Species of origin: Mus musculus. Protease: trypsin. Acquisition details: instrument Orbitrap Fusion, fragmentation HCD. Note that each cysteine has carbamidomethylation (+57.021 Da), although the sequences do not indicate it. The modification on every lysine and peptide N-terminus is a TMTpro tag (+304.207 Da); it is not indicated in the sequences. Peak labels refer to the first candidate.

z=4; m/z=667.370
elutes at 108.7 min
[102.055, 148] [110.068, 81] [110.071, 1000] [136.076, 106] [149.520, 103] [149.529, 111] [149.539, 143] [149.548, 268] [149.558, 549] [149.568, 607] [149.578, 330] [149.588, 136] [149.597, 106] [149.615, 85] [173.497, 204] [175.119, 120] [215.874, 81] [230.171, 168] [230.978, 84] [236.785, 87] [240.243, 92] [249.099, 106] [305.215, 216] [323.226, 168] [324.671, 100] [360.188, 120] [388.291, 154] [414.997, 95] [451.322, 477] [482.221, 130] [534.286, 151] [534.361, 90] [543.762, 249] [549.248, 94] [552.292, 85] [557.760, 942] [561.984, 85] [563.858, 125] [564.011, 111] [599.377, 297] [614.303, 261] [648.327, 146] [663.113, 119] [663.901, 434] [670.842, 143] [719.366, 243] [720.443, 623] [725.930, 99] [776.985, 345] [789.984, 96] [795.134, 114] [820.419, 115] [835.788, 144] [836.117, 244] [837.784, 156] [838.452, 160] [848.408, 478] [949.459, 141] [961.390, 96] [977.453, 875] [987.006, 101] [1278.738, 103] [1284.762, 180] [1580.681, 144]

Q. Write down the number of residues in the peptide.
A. Peptide length = 15 residues.

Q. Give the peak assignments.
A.
ion	m/z
y1 +K	451.32
y4 2+ +ENK	563.86
y5 2+ +A	599.38
y6 2+ +E	663.90
y7 2+ +L	720.44
y8 2+ +L	776.99
y9 3+ +H	564.01
b2 +ND	534.29
b3 +N	648.33
b4 +A	719.37
b5 +E	848.41
b6 +E	977.45
b7 2+ +H	557.76
b8 2+ +L	614.30
b9 2+ +L	670.84
b7-NH3 2+	549.25
a5	820.42
a6	949.46
precursor-NH3 4+	663.11
E immonium	102.06
H immonium	110.07
cleaved tag	305.22

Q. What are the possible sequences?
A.
- NDNAEEHLLEAENKK (0.99)

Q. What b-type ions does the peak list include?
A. b2, b3, b4, b5, b6, b7, b8 and b9.

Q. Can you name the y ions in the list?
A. y1, y4, y5, y6, y7, y8 and y9.

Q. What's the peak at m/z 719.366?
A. The identity of the m/z 719.366 peak is b4: the first 4 residues (NDNA), charge 1+.

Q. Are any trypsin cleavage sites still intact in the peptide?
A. Count: 1. Location: after K14.